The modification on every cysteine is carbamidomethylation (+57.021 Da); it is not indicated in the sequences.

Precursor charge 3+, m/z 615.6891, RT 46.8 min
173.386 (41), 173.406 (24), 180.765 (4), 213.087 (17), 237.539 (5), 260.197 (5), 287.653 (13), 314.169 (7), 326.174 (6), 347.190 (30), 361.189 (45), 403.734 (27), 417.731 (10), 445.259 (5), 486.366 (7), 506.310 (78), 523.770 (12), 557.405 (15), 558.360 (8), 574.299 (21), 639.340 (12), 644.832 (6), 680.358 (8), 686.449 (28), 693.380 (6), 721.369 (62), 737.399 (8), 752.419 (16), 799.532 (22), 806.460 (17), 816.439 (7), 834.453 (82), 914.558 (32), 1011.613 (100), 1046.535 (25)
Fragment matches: y2+ (260.197), y4+ (486.366), y5+ (557.405), y6+ (686.449), y7+ (799.532), y8+ (914.558), y9+ (1011.613), y9++ (506.310), b4+ (445.259), b5+ (574.299), b5++ (287.653), b6+ (721.369), b6++ (361.189), b7+ (834.453), b7++ (417.731), b9+ (1046.535), b9++ (523.770), b11++ (644.832), b12++ (680.358), b7-H2O+ (816.439), a7+ (806.460), int. PD (213.087), int. LPD (326.174), int. PDIEAL (639.340), int. PLHEFL (737.399)
Call: PPLHEFLPDIEALLIK
Confidence: 99%
PTMs: none
Molecular formula: C89H141N19O23
Matched intensity: 79%
From protein: Pyruvate, phosphate dikinase (ppdK, A0A0D8FS54)
Location: 621-636
Species: Ferrimicrobium acidiphilum
Peptide ends: one end was not made by the enzyme
Stretches of unproven order: P1-H4, I15-K16

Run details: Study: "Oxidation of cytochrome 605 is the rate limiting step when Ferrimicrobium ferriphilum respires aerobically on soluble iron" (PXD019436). Organism(s): Ferrimicrobium acidiphilum DSM 19497. Sample conditions: run type: fraction series; strain: DSM 19497; material: cells; fraction: basic reverse phase fraction 04. enzyme=trypsin. Instrument used: Orbitrap Fusion. Fragmentation used: HCD.